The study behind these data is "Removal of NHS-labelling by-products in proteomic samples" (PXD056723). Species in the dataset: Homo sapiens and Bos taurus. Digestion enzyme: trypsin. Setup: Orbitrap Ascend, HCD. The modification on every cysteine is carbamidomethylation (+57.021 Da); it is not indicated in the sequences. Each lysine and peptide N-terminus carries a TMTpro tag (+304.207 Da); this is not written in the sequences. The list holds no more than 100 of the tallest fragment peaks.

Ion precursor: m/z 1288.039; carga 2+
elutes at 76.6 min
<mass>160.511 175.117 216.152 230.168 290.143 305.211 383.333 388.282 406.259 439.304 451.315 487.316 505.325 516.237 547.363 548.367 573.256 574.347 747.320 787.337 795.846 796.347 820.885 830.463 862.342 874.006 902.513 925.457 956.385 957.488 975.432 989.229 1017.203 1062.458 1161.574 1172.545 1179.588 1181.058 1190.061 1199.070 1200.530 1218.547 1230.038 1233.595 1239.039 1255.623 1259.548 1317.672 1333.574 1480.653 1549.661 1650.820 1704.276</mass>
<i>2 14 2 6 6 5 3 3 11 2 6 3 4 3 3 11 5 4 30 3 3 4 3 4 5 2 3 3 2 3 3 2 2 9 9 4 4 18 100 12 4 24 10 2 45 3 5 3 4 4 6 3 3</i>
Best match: TVS(ph)QQS(ph)FDGVSLDSSGPEDR
Reliability: 0.99
Modified residues: phosphorylation on S3 and phosphorylation on S6 | Chemical formula: C94[13C]7H162N26[15N]2O46P2 | Intensity explained: 45% | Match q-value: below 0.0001 | Protein: Bridge-like lipid transfer protein family member 3A (BLTP3A, Q6BDS2) | Residues: 1101-1120 | Order taken from the database: S3-S6, G9-V10, P17-E18
Explained peaks:
175.12 → y1 +R
290.14 → y2 +D
516.24 → y4 +PE
573.26 → y5 +G
747.32 → y7 +SS
862.34 → y8 +D
975.43 → y9 +L
1062.46 → y10 +S
1218.55 → y12 +GV
1333.57 → y13 +D
1480.65 → y14 +F
406.26 → b1 +T
505.33 → b2 +V
1200.53 → y12-H2O
1549.66 → y15-H3PO4
487.32 → b2-H2O
574.35 → b3-H3PO4
830.46 → b5-H3PO4
1259.55 → b8-H3PO4
1239.04 → precursor-H3PO4²⁺
305.21 → tag ion